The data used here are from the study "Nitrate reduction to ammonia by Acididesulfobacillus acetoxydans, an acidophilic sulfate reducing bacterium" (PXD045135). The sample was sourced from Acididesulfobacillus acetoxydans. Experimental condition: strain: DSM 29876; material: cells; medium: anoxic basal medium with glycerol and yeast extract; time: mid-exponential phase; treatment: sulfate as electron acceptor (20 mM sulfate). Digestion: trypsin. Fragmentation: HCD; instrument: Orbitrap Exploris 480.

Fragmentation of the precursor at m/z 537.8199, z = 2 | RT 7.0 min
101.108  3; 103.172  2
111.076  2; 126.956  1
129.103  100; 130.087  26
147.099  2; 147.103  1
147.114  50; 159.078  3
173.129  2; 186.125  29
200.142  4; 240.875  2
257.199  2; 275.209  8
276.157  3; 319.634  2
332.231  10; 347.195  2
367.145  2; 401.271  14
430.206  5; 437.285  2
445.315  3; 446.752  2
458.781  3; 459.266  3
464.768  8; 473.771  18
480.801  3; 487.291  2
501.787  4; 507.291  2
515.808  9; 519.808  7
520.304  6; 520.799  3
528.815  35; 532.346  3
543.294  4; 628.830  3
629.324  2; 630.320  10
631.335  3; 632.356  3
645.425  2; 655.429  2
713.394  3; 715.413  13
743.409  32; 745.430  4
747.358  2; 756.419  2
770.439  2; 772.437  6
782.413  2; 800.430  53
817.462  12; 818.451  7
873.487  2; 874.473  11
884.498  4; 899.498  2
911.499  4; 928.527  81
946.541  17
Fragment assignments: 147.11 (y1), 275.21 (y2), 332.23 (y3), 445.32 (y4), 532.35 (y5), 401.27 (y7++), 458.78 (y8++), 487.29 (y9++), 159.08 (b2), 430.21 (b4), 543.29 (b5), 630.32 (b6), 743.41 (b7), 800.43 (b8), 928.53 (b9), 464.77 (b9++), 129.10 (y1-H2O), 130.09 (y1-NH3), 257.20 (y2-H2O), 782.41 (b8-H2O), 911.50 (b9-NH3), 715.41 (a7), 772.44 (a8), 528.82 (precursor-H2O++), 186.13 (int(GK)), 101.11 (immonium K)
Proposed peptide: TGDRLSLGKK
Match probability: 0.99
Molecular formula: C45H83N15O15
Error: +5.5 ppm
Backbone bonds with an ion: 9 of 9
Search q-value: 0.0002
Species: Acididesulfobacillus acetoxydans